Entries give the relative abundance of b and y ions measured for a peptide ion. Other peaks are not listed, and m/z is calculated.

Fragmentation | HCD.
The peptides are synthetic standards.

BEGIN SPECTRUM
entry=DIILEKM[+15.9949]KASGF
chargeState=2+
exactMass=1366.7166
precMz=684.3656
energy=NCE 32
   Ion m/z     RA (%) assignment
================================
   166.086         17         y1
   223.108         15         y2
   229.118        100         b2
   310.140         11         y3
   342.202         73         b3
   381.177          4         y4
   392.705          3       y7²⁺
   455.286         14         b4
   457.226          5       y8²⁺
   509.272         14         y5
   513.768         29       y9²⁺
   529.799          8       b9²⁺
   570.310         45      y10²⁺
   573.315          5      b10²⁺
   584.329          6         b5
   601.826          2      b11²⁺
   626.852          5      y11²⁺
   656.307         15         y6
   712.424          1         b6
   784.402         21         y7
   859.459          3         b7
   913.445         27         y8
   987.554          3         b8
  1026.529         32         y9
  1058.591          4         b9
  1139.613          9        y10
END SPECTRUM

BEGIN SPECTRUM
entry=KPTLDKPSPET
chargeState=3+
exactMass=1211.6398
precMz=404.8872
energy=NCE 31
   Ion m/z     RA (%) assignment
================================
   120.066        100         y1
   226.155         34         b2
   327.203          8         b3
   346.161          5         y3
   390.734          9       b7²⁺
   434.250         27       b8²⁺
   440.287          6         b4
   555.314         37         b5
   683.409         12         b6
   867.493          8         b8
END SPECTRUM

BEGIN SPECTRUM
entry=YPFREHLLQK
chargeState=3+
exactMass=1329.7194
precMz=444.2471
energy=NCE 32
   Ion m/z     RA (%) assignment
================================
   147.113         40         y1
   251.173          1       y4²⁺
   261.123          3         b2
   275.171         18         y2
   319.703          1       y5²⁺
   384.224          9       y6²⁺
   388.255         17         y3
   408.192          1         b3
   415.701         14       b6²⁺
   462.275          4       y7²⁺
   472.243         13       b7²⁺
   501.340         11         y4
   528.785          4       b8²⁺
   535.809         37       y8²⁺
   584.335        100       y9²⁺
   592.814          1       b9²⁺
   638.398          3         y5
   693.336          2         b5
   767.441          1         y6
   830.394          8         b6
   923.542          1         y7
   943.478          2         b7
  1056.562          2         b8
  1070.611          1         y8
END SPECTRUM

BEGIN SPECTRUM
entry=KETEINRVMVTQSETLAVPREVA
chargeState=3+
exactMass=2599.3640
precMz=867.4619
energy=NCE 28
   Ion m/z     RA (%) assignment
================================
   258.145         14         b2
   551.290         21       b9²⁺
   571.320        100         y5
   600.824         23      b10²⁺
   601.319         26         b5
   650.349          7      y12²⁺
   651.348         23      b11²⁺
   670.388         45         y6
   741.425         95         y7
   750.407         11      y14²⁺
   758.893         29      b13²⁺
   823.414         69      b14²⁺
   854.509         54         y8
   873.938         40      b15²⁺
   930.480         27      b16²⁺
   955.557         58         y9
   965.999         42      b17²⁺
  1000.533         12      y18²⁺
  1015.533         18      b18²⁺
  1057.075         16      y19²⁺
  1084.600         24        y10
  1101.572         10         b9
  1121.597         14      y20²⁺
  1171.632         32        y11
  1172.120         42      y21²⁺
  1200.641         49        b10
  1236.642         33      y22²⁺
END SPECTRUM

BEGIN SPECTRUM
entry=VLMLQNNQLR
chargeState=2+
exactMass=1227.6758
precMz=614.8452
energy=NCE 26
   Ion m/z     RA (%) assignment
================================
   175.119         17         y1
   213.160         89         b2
   288.203          9         y2
   344.200         48         b3
   386.707          9       y6²⁺
   416.262          4         y3
   443.249         19       y7²⁺
   457.284         11         b4
   508.769         55       y8²⁺
   530.305         14         y4
   565.311         23       y9²⁺
   585.343          4         b5
   644.347         50         y5
   772.406         98         y6
   885.490         80         y7
  1016.531        100         y8
  1129.615          5         y9
END SPECTRUM

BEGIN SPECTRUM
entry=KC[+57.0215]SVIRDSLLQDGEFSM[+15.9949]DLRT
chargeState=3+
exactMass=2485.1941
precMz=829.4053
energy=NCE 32
   Ion m/z     RA (%) assignment
================================
   120.066          7         y1
   276.167         12         y2
   289.133         16         b2
   376.165          2         b3
   389.251        100         y3
   430.226          6       b7²⁺
   443.210          5       y7²⁺
   473.742         13       b8²⁺
   504.278          9         y4
   530.284         31       b9²⁺
   586.826         25      b10²⁺
   588.317          4         b5
   650.856         16      b11²⁺
   708.369         20      b12²⁺
   736.880          5      b13²⁺
   738.345         26         y6
   744.419          3         b6
   801.401         11      b14²⁺
   859.445          3         b7
   874.935          4      b15²⁺
   885.413         20         y7
   918.451          4      b16²⁺
   946.477          3         b8
  1014.456          5         y8
  1049.483          3      b18²⁺
  1059.562         18         b9
  1071.478         19         y9
  1099.542         12      y19²⁺
  1172.646         17        b10
  1179.557         15      y20²⁺
  1186.505         14        y10
  1314.563          5        y11
END SPECTRUM

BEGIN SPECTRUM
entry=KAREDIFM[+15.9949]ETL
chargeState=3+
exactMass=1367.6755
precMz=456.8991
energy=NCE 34
   Ion m/z     RA (%) assignment
================================
   132.102        100         y1
   200.139          3         b2
   233.150         27         y2
   300.659         13       b5²⁺
   356.240          2         b3
   357.201         21       b6²⁺
   430.735         80       b7²⁺
   485.283          2         b4
   504.253         46       b8²⁺
   568.774         26       b9²⁺
   600.310         24         b5
   619.298          6      b10²⁺
   713.394         18         b6
   860.462         25         b7
  1007.498          4         b8
END SPECTRUM

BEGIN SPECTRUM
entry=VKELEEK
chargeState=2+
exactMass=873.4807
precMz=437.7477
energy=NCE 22
   Ion m/z     RA (%) assignment
================================
   147.113         18         y1
   228.171         24         b2
   276.155         23         y2
   388.213         65       y6²⁺
   518.282          9         y4
   599.340         17         b5
   647.325        100         y5
   775.420         18         y6
END SPECTRUM

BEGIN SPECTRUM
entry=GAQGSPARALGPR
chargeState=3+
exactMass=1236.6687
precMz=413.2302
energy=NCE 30
   Ion m/z     RA (%) assignment
================================
   129.066         15         b2
   165.100          1       y3²⁺
   175.119         11         y1
   257.124          2         b3
   272.172          3         y2
   314.146          1         b4
   329.193          7         y3
   335.211          2       y6²⁺
   370.730          8       y7²⁺
   419.256         25       y8²⁺
   442.277          3         y4
   462.772         11       y9²⁺
   491.283        100      y10²⁺
   513.314          4         y5
   555.312         55      y11²⁺
END SPECTRUM

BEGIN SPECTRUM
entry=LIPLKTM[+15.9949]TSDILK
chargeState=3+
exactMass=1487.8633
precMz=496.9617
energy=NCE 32
   Ion m/z     RA (%) assignment
================================
   147.113         37         y1
   227.175         34         b2
   260.197         21         y2
   373.281         17         y3
   462.739          1       y8²⁺
   526.786         45       y9²⁺
   558.802          2      b10²⁺
   575.340          8         y5
   583.328         30      y10²⁺
   631.855        100      y11²⁺
   676.388         10         y6
   823.423          9         y7
   924.471         32         y8
  1052.566         19         y9
  1116.597          5        b10
  1165.650          3        y10
END SPECTRUM